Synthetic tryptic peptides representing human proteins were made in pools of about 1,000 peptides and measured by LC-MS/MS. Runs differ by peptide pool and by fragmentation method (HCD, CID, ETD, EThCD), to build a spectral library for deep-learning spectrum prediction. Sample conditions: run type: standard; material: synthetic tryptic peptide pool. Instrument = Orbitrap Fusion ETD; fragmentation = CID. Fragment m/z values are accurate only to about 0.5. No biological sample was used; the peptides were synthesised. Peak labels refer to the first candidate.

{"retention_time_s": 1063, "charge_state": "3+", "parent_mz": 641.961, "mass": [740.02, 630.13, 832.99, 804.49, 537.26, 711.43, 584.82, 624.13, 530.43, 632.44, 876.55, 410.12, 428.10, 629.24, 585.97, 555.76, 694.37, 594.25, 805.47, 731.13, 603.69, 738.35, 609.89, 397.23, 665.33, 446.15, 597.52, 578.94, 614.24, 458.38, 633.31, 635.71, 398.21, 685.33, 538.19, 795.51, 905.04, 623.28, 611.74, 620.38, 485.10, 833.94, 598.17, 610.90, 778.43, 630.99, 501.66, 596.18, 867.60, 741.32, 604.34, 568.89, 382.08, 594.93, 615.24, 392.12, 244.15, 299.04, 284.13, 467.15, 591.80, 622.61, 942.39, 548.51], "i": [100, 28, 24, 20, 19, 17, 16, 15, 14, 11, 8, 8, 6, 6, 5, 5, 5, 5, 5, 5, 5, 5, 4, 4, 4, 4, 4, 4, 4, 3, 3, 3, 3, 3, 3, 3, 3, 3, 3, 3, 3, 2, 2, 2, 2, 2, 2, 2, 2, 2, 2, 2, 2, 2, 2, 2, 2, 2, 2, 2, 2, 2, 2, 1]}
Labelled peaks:
537.26	y4
665.33	y5
778.43	y6
530.43	y9^2
711.43	y12^2
740.02	y13^2
804.49	y14^2
832.99	y15^2
876.55	y16^2
584.82	y16^3
446.15	b5
630.13	b13^2
694.37	b14^2
428.10	b5-H2O
538.19	y4 13C
Candidate peptides:
  GDSGEGFSQGSHLQPHQR, 99%
Molecular formula: C79H118N28O29
Intensity explained: 62%
Backbone bonds with an ion: 9 of 17
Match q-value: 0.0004
Neutral mass: 1922.861 Da
Termini: one end was not made by the enzyme